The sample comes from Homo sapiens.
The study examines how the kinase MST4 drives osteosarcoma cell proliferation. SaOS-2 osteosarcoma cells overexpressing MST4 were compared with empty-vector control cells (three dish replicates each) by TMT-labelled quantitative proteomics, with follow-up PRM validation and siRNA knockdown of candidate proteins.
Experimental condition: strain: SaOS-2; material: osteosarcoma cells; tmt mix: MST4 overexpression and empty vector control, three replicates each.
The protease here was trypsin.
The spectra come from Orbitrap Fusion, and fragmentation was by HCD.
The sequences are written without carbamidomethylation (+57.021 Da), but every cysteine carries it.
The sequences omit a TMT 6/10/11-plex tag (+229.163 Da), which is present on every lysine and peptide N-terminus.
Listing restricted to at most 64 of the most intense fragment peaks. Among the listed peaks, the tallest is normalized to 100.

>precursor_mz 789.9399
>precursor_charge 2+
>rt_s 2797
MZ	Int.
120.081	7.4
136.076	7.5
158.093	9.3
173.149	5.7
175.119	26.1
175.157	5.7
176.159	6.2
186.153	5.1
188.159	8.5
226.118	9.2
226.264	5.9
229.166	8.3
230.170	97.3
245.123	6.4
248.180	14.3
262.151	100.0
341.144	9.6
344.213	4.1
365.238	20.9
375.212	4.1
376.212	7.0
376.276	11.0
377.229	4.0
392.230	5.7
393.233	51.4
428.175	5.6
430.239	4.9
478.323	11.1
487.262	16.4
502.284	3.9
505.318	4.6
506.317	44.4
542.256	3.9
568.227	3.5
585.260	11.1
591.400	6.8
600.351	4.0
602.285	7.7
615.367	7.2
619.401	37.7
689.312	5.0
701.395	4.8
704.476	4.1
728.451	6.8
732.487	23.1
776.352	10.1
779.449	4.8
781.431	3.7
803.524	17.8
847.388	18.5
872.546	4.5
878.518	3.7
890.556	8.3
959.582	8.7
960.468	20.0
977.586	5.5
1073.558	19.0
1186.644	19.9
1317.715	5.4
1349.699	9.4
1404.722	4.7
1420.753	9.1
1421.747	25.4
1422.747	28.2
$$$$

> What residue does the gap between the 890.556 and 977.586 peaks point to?
They sit 87.030 apart, and that matches serine (S) (residue mass 87.032).

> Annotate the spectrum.
immonium Y = 136.076, y1-NH3 = 158.093, y1 = 175.119, int. PQ = 226.118, cleaved tag = 230.170, y2-NH3 = 245.123, y2 = 262.151, int. PQD = 341.144, a1 = 365.238, b1 = 393.233, int. SPQD = 428.175, a2 = 478.323, b2 = 506.317, y5-NH3 = 585.260, a3 = 591.400, y5 = 602.285, b3 = 619.401, y6 = 689.312, b4 = 732.487, y7 = 776.352, p-NH3^2 = 781.431, b5 = 803.524, y8 = 847.388, b6-H2O = 872.546, b6 = 890.556, b7-H2O = 959.582, y9 = 960.468, b7 = 977.586, y10 = 1073.558, y11 = 1186.644, b10 = 1317.715

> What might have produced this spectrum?
YLLLASSPQDSR
How sure: confident

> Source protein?
TBC1 domain family member 17 (TBC1D17, Q9HA65), residues 171 to 182.

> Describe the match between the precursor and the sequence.
m/z (calc) = 789.9381; error = +2.3 ppm.